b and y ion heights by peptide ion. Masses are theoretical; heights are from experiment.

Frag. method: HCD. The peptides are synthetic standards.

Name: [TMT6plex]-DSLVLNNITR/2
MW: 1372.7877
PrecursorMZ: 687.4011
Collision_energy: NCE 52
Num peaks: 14
175.12 450 y1
276.17 100 y2
345.20 490 b1
389.25 30 y3
432.23 849 b2
503.29 30 y4
515.31 50 y9++
545.31 999 b3
644.38 569 b4
730.42 20 y6
757.47 120 b5
829.49 10 y7
871.51 40 b6
1029.61 10 y9

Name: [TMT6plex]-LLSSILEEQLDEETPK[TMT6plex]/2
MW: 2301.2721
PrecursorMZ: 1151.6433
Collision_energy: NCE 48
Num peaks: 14
343.25 999 b1
376.28 310 y1
456.34 490 b2
473.33 639 y2
543.37 509 b3
574.38 70 y3
630.40 609 b4
703.42 20 y4
743.49 230 b5
832.46 20 y5
856.57 140 b6
985.61 90 b7
1114.66 30 b8
1242.71 20 b9

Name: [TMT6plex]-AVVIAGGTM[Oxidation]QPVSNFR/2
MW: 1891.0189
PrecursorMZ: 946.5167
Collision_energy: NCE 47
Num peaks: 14
175.12 180 y1
301.21 999 b1
322.19 60 y2
400.28 829 b2
436.23 70 y3
499.34 490 b3
523.26 40 y4
612.43 170 b4
683.47 70 b5
719.38 70 y6
740.49 30 b6
797.51 40 b7
847.44 20 y7
898.56 20 b8

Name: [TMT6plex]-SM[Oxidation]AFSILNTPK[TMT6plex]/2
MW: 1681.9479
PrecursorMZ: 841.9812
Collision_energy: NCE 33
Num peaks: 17
317.20 140 b1
376.28 90 y1
464.24 70 b2
473.33 999 y2
535.27 80 b3
574.38 190 y3
682.34 110 b4
688.42 250 y4
769.38 110 b5
882.46 140 b6
914.59 80 y6
995.54 80 b7
1001.62 170 y7
1109.59 70 b8
1148.69 80 y8
1210.63 100 b9
1219.72 50 y9

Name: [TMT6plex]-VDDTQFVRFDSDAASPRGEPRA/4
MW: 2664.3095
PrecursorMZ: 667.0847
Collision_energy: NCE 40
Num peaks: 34
229.13 50 y6+++
246.16 10 y2
329.24 100 b1
343.21 999 y3
391.72 50 y7++
435.23 30 y8++
444.27 170 b2
470.75 230 y9++
472.25 10 y4
506.27 410 y10++
529.27 110 y5
559.29 410 b3
595.82 60 b8++
607.30 120 y12++
660.34 130 b4
664.81 30 y13++
669.33 160 y18+++
703.02 80 y19+++
713.02 30 b17+++
726.87 160 b10++
732.03 20 b18+++
738.35 70 y14++
741.36 30 y20+++
770.39 40 b11++
775.04 210 b19+++
779.70 10 y21+++
788.40 200 b5
807.39 20 b20+++
827.90 470 b12++
863.42 110 b13++
898.94 80 b14++
935.47 70 b6
942.45 30 b15++
1034.54 20 b7

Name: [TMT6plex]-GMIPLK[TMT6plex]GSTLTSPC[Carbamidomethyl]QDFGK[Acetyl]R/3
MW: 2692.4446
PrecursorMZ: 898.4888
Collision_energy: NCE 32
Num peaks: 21
175.12 480 y1
287.19 160 b1
402.25 70 y3
418.23 420 b2
525.25 80 y8++
531.32 709 b3
549.31 999 y4
549.86 300 b6++
578.37 70 b7++
621.89 190 b8++
672.41 300 b9++
728.95 320 b10++
741.45 100 b5
779.48 260 b11++
822.99 300 b12++
1049.48 300 y8
1073.08 320 b16++
1082.08 220 y17++
1136.52 190 y9
1237.56 180 y10
1260.17 120 b19++

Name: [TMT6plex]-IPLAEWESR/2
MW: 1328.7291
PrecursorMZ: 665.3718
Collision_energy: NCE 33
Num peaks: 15
175.12 60 y1
262.15 240 y2
343.25 509 b1
494.25 20 y8++
553.39 30 b3
577.27 110 y4
624.43 40 b4
706.32 20 y5
753.47 140 b5
777.35 50 y6
890.44 30 y7
939.55 40 b6
987.49 999 y8
1068.59 100 b7
1155.62 30 b8

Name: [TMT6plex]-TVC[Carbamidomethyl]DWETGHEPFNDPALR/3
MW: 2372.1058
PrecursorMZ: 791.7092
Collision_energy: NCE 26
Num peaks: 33
175.12 70 y1
331.22 20 b1
430.29 20 b2
456.29 999 y4
465.25 30 y8++
571.32 20 y5
590.32 10 b3
598.30 70 y10++
626.81 50 y11++
658.30 340 b9++
677.33 80 y12++
685.36 20 y6
705.34 220 b4
722.82 979 b10++
771.35 30 b11++
832.43 20 y7
834.89 130 y14++
844.88 20 b12++
891.42 40 b5
892.41 20 y15++
901.90 20 b13++
929.48 609 y8
959.42 589 b14++
1020.47 80 b6
1043.46 10 b16++
1058.53 100 y9
1100.00 20 b17++
1121.51 40 b7
1178.53 70 b8
1195.59 10 y10
1252.61 10 y11
1315.59 10 b9
1444.64 30 b10

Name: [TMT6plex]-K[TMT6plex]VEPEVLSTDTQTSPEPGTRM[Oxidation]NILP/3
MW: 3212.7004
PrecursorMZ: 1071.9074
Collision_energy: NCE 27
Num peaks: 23
116.07 217 y1
229.15 347 y2
408.27 174 b3++
507.77 87 y9++
570.86 304 b6++
627.40 478 b7++
670.91 304 b8++
721.44 87 b9++
759.42 87 y6
778.95 608 b10++
815.54 217 b3
829.47 478 b11++
893.50 999 b12++
944.03 738 b13++
987.54 651 b14++
1014.54 434 y9
1100.59 738 b16++
1240.64 478 y11
1253.79 130 b7
1327.67 217 y12
1340.82 130 b8
1428.72 174 y13
1493.28 130 b23++